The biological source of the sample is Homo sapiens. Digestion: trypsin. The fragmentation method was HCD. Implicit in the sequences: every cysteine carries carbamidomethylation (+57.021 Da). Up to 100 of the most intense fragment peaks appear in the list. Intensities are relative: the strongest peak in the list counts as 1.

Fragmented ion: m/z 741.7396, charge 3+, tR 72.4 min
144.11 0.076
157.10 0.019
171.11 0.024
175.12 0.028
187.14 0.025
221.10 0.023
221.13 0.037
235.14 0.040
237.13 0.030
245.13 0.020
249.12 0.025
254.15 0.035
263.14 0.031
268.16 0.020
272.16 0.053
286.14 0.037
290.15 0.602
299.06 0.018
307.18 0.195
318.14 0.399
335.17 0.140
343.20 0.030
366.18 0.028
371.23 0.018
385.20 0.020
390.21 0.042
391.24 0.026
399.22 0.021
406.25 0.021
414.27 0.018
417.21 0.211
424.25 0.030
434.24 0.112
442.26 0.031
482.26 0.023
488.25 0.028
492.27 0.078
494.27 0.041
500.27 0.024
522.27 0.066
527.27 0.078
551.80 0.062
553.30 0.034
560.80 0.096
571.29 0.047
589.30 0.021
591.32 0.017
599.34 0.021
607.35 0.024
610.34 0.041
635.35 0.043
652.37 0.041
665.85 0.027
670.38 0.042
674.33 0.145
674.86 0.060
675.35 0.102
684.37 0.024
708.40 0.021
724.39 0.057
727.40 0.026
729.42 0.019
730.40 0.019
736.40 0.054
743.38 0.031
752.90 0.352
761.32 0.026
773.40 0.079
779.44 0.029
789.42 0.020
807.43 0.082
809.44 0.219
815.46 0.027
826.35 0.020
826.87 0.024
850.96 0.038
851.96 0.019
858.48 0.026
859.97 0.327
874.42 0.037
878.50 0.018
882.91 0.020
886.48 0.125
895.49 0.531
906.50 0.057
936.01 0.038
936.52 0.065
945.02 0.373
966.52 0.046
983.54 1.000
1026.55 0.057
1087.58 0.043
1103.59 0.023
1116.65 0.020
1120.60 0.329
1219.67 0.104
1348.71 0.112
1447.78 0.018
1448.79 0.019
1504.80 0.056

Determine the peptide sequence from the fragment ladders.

With m/z 741.7396 and charge 3+, the precursor has a neutral mass of 2222.197 Da.

y ladder, read from the C-terminal end, beginning with water plus a proton (19.018):
y1 175.12: +156.10 = R
y3 390.21: +215.09 = a gap that may be N + T, or Q + S (this step gives no order)
y4 527.27: +137.06 = H
y5 674.33: +147.06 = F
y6 773.40: +99.07 = V
y7 886.48: +113.08 = L/I
y8 983.54: +97.06 = P
y9 1120.60: +137.06 = H
y10 1219.67: +99.07 = V
y11 1348.71: +129.04 = E
y12 1447.78: +99.07 = V
y13 1504.80: +57.02 = G
Last y ion to whole peptide (MH+): 718.40 = residues left unassigned

b series from the N-terminal end, starting value H+ (1.007):
b 335.17: +334.16 = residues left unassigned
b 434.24: +99.07 = V

Across the two ladders, b 434.24 to the complement of y 1504.80: 285.17 = residues left unassigned

These singly charged ions give only part of the sequence: [334.16]V[285.17]GVEVHPLVFH[215.09]R. Any L could be I.

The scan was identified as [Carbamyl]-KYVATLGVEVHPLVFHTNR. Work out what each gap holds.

[Carbamyl]-KY accounts for the 334.16 gap (calc. 334.164).
ATL accounts for the 285.17 gap (calc. 285.169).
TN accounts for the 215.09 gap (calc. 215.091).
Peptide mass: 2222.196 Da (calculated).

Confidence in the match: probable, 90%
Lower-ranked matches: K[Carbamyl]YVATLGVEVHPLVFHTNR (unlikely, 10%)
Peak identities for the first candidate: a1 at 144.11, int(GV) at 157.10, int(VA) at 171.11, y1 at 175.12, int(YV-CO) at 235.14, int(VH) at 237.13, int(VAT-H2O) at 254.15, int(YV) at 263.14, int(VAT) at 272.16, int(GVE) at 286.14, a2 at 307.18, b2-NH3 at 318.14, b2 at 335.17, int(ATLG) at 343.20, int(EVH) at 366.18, int(TLGV) at 371.23, y3 at 390.21, int(LGVE) at 399.22, a3 at 406.25, b3-NH3 at 417.21, b3 at 434.24, b4-NH3 at 488.25, y8(2+) at 492.27, y4 at 527.27, y9-H2O(2+) at 551.80, y9(2+) at 560.80, b5-NH3 at 589.30, y10(2+) at 610.34, y11-H2O(2+) at 665.85, y5 at 674.33, y11(2+) at 674.86, y12(2+) at 724.39, y13(2+) at 752.90, y6 at 773.40, y14(2+) at 809.44, y15-H2O(2+) at 850.96, y15(2+) at 859.97, y7 at 886.48, y16(2+) at 895.49, y17-H2O(2+) at 936.01, y17-H2O(2+)+i at 936.52, y17(2+) at 945.02, y8-NH3 at 966.52, y8 at 983.54, y18(2+) at 1026.55, y9 at 1120.60, y10 at 1219.67, y11 at 1348.71, y12 at 1447.78, y12+i at 1448.79, y13 at 1504.80